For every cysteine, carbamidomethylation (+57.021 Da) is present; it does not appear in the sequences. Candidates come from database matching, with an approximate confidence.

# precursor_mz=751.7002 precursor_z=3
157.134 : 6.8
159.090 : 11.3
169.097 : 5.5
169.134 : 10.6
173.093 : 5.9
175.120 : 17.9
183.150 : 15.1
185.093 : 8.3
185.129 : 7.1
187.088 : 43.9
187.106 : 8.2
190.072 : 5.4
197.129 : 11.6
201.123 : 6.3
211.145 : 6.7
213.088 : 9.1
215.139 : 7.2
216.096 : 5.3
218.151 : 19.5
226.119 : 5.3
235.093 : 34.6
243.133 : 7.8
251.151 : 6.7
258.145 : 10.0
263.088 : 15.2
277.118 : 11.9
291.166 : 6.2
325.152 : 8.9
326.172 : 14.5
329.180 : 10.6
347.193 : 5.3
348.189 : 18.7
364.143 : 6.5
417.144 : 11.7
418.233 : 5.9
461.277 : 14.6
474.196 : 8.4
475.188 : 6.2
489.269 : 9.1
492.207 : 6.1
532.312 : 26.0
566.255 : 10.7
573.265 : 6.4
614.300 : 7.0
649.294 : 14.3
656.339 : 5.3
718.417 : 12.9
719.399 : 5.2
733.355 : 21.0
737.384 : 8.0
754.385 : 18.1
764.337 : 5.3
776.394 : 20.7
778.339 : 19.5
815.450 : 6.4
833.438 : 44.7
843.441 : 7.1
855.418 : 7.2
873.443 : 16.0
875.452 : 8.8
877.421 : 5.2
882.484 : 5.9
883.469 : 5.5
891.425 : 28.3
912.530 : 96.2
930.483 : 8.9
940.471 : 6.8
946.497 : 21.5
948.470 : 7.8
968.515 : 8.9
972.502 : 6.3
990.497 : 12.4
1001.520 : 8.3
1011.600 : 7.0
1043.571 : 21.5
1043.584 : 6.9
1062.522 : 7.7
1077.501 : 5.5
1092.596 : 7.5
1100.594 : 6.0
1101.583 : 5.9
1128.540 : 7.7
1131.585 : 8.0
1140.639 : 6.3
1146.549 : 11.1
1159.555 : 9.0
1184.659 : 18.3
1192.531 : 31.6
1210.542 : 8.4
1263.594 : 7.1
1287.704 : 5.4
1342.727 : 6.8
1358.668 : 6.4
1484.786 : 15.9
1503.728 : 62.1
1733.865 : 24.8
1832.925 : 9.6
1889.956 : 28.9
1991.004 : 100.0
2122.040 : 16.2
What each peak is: 1991.004 = y19, 1503.728 = y14-NH3, 235.093 = a2, 1889.956 = y18, 891.425 = y8, 1733.865 = y16, 733.355 = b7, 778.339 = y7, 218.151 = y2, 2122.040 = y20, 263.088 = b2, 649.294 = y6, 990.497 = y9, 329.180 = y3-H2O, 258.145 = int TGV, 1832.925 = y17, 489.269 = y5, 325.152 = y6^2, 1263.594 = b12, 364.143 = b3, 201.123 = y2-NH3, 418.233 = y4, 347.193 = y3
Match: MMTGVGRPQFSAVLECAAEAK (99%)
Intensity explained: 35%
Bond coverage: 14 of 20
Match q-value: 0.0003
Species: Streptomyces rimosus
Stretches of unproven order: G6-R7, P8-A12, A20-K21

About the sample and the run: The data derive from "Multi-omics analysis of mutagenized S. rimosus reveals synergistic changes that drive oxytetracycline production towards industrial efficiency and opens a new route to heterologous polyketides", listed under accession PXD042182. The sample was obtained from Streptomyces rimosus subsp. rimosus. Cleavage enzyme: trypsin. The mass spectrometer was Q Exactive HF. Note that fragments of known charge are reported as if singly charged.